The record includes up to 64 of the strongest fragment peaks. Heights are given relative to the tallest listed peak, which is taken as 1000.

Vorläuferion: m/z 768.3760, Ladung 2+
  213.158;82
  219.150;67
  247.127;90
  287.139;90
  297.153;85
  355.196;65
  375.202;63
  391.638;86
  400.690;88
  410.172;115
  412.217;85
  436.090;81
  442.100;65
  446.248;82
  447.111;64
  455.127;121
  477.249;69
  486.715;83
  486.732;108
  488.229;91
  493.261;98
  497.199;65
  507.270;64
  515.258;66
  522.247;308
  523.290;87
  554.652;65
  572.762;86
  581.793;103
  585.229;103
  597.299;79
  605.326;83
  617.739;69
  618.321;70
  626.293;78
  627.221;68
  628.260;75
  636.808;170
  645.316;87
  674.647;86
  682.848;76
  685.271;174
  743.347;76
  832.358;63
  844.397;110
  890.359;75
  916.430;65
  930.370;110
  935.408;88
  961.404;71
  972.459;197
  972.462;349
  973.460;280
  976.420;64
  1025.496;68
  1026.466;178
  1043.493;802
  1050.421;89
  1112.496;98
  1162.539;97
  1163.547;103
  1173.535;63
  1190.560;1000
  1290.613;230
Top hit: VIAAC[+57.0215]GNGTAGAFVVE
Probability: 99%
Runners-up: nothing close
Modified residues: carbamidomethylation on C5 | Formula: C66H106N18O22S | Monoisotopic mass: 1534.7450 Da | Error: -4.9 ppm | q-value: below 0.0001 | Organism: Caulobacter vibrioides | Precursor neutral mass: 1534.737 Da
Annotation: [(1190.560, "b13"), (1043.493, "b12"), (972.459, "b11"), (1026.466, "b12-NH3"), (844.397, "b9"), (493.261, "y4"), (247.127, "y2"), (213.158, "b2"), (743.347, "b8"), (1025.496, "b12-H2O"), (515.258, "b5"), (375.202, "internal GAFV"), (1173.535, "b13-NH3")]

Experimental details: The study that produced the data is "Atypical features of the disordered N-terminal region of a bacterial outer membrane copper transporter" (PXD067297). Sample from Caulobacter vibrioides NA1000. Experimental condition: strain: NA1000; medium: PYE. Peptides were produced with trypsin as the protease. Instrument of acquisition: timsTOF Pro.